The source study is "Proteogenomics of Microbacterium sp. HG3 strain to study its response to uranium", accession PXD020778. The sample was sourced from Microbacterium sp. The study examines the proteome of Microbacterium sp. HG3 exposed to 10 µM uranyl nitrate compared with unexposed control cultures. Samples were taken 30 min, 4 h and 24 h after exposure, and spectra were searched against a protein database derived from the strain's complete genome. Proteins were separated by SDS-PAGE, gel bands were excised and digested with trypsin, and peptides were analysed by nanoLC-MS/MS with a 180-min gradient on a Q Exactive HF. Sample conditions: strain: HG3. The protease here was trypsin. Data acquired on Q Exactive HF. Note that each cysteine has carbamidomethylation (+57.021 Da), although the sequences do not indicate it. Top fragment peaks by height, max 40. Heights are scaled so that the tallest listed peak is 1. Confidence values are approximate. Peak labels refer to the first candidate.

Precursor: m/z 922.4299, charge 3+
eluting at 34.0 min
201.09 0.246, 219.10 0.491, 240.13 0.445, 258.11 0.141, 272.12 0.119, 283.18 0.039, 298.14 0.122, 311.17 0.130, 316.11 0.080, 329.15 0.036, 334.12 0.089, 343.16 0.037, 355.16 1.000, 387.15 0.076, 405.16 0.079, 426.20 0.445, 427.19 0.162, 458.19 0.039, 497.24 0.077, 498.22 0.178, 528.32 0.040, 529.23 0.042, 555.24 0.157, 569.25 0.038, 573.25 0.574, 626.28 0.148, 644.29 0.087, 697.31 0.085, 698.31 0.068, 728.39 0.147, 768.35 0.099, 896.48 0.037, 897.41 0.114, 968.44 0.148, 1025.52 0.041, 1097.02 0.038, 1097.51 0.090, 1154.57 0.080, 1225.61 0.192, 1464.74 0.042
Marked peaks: 201.09 -> b2, 219.10 -> y2, 240.13 -> internal-APA, 258.11 -> internal-AAD, 272.12 -> internal-AEA, 298.14 -> internal-EAP, 311.17 -> b3-H2O, 316.11 -> y3-H2O, 329.15 -> internal-AAAD, 334.12 -> y3, 343.16 -> internal-AEAA, 355.16 -> internal-PAAD, 387.15 -> y4-H2O, 405.16 -> y4, 426.20 -> internal-PAAAD, 458.19 -> y5-H2O, 497.24 -> internal-PAAADA, 498.22 -> internal-PAEEA, 528.32 -> b5, 555.24 -> y6-H2O, 573.25 -> y6, 626.28 -> y7-H2O, 644.29 -> y7, 728.39 -> b7, 896.48 -> b9, 897.41 -> y10-H2O, 1025.52 -> b10, 1097.02 -> b23++, 1154.57 -> b11, 1225.61 -> b12, 1464.74 -> b15
Call: AEKKAEAPAEEAPAAADAEAAEAPAADAE
Confidence: fairly confident
Could also be: none
Mods: none
Elemental formula: C115H181N31O48
Calculated mass: 2764.2675 Da
Mass error: +0.1 ppm
Matched intensity: 88%
Bond coverage: 13 of 28
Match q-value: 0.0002
Measured neutral mass: 2764.268 Da